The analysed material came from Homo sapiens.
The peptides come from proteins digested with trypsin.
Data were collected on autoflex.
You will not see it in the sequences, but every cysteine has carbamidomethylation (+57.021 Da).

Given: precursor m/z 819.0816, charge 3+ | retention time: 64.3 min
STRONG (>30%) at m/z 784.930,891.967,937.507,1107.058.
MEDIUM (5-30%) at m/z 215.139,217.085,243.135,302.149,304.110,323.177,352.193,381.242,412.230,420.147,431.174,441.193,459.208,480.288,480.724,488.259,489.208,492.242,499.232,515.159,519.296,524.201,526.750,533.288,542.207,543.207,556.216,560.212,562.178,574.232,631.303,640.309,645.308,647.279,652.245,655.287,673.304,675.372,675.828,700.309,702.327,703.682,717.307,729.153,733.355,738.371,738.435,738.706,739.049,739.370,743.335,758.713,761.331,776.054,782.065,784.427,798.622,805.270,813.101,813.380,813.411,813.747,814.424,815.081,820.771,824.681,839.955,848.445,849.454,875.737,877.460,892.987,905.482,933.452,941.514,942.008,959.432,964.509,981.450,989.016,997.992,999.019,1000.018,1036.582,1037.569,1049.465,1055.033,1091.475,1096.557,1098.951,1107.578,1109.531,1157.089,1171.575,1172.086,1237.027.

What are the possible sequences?
LESEDVSQAFLEAVAEEKPHVK 99%

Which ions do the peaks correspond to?
215.139 a2 | 243.135 b2 | 431.174 internal SEDV | 441.193 b4-H2O | 459.208 b4 | 480.288 y4 | 556.216 b5-H2O | 574.232 b5 | 645.308 a6 | 655.287 b6-H2O | 673.304 b6 | 675.372 y12++ | 738.371 y20+++ | 738.706 y20+++ 13C | 784.427 y14++ | 813.411 prec-NH3+++ | 813.747 prec-NH3+++ 13C | 848.445 y15++ | 849.454 y7-NH3 | 891.967 y16++ | 937.507 y8 | 941.514 y17++ | 959.432 b9 | 999.019 y18++ | 1036.582 y9 | 1055.033 y19-NH3++ | 1107.058 y20++ | 1171.575 y21++ | 1172.086 y21++ 13C